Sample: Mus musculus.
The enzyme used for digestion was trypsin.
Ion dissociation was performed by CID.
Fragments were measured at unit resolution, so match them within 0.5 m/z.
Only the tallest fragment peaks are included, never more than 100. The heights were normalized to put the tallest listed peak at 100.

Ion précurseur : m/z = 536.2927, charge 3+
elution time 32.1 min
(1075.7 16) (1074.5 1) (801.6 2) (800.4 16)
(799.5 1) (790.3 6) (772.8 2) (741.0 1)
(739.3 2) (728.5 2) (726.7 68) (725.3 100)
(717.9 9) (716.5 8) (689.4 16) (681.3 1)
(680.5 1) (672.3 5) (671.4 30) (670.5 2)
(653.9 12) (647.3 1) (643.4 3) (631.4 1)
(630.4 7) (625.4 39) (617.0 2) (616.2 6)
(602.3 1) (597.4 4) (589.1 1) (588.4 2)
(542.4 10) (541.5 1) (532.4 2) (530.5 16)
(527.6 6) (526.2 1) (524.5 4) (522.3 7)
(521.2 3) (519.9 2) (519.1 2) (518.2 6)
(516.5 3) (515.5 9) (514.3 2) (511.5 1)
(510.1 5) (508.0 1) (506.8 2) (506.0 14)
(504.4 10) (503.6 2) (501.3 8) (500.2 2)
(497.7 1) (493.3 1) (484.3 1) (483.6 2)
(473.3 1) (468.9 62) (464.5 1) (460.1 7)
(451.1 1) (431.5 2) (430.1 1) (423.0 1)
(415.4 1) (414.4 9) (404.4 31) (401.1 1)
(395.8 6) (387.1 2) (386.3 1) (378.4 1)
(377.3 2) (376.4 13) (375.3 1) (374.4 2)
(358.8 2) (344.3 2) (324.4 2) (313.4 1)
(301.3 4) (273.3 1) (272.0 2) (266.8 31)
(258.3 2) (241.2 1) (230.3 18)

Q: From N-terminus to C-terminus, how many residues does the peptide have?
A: Number of residues: 9.

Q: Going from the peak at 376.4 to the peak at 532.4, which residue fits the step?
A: Spacing 156.0 -> arginine (R), residue mass 156.1.

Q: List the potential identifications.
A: {"(tmt)-ALQEEC(cam)DRK(tmt)": "99%"}

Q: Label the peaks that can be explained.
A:
266.8	y2++
301.3	b1
324.4	y3++
376.4	y1
377.3	y1 isotope
404.4	y4++
414.4	b2
415.4	b2 isotope
468.9	y5++
515.5	y2-NH3
516.5	y2-NH3 isotope
530.5	prec-H2O+++
532.4	y2
542.4	b3
597.4	y7++
616.2	b8++
630.4	y3-NH3
631.4	y3-NH3 isotope
653.9	y8++
671.4	b4
672.3	b4 isotope
800.4	b5
801.6	b5 isotope
1075.7	b7

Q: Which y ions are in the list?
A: y1, y2, y3, y4, y5, y7 and y8.

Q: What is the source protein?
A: Mediator of RNA polymerase II transcription subunit 22 (Med22, Q62276), residues 107 to 115.

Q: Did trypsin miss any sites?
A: It contains 1, located after R8.